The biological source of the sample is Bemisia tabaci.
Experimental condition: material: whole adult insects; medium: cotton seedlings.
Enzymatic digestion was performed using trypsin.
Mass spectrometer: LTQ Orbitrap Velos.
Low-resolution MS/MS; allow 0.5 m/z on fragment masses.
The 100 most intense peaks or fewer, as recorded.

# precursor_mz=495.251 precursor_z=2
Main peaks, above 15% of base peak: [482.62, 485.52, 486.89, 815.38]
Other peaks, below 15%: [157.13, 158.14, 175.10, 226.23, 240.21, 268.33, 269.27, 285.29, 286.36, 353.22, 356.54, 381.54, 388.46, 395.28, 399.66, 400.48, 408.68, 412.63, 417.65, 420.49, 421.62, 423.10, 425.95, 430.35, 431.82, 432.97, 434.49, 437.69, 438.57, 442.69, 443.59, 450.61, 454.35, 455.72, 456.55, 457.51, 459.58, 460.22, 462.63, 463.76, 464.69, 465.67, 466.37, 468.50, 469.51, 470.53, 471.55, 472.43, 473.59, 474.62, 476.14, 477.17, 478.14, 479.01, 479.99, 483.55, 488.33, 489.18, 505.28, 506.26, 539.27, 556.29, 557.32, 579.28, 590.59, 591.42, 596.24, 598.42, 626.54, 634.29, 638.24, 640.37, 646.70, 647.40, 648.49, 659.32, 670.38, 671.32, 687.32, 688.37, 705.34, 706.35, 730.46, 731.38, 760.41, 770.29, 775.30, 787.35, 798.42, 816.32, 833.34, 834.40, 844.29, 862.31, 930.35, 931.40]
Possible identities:
1. RQAEAMQR [99%]
Modified residues: none | Formula: C38H68N16O13S | Calculated monoisotopic mass: 988.4872 Da | From protein: SH3 domain-containing protein (BEMITA_LOCUS9220, A0A9P0AFJ1) | Protein positions: 2812-2819 | Protein's organism: Bemisia tabaci | Precursor neutral mass: 988.487 Da | Residues the ladder does not order: none
Interpreted peaks: y1-H2O at 157.13, y1 at 175.10, y4 at 505.28, y4 isotope at 506.26, b5 at 556.29, b5 isotope at 557.32, y5 at 634.29, a6 at 659.32, b6-NH3 at 670.38, b6-NH3 isotope at 671.32, b6 at 687.32, y6 at 705.34, y6 isotope at 706.35, a7 at 787.35, b7-NH3 at 798.42, b7 at 815.38, y7 at 833.34, y7 isotope at 834.40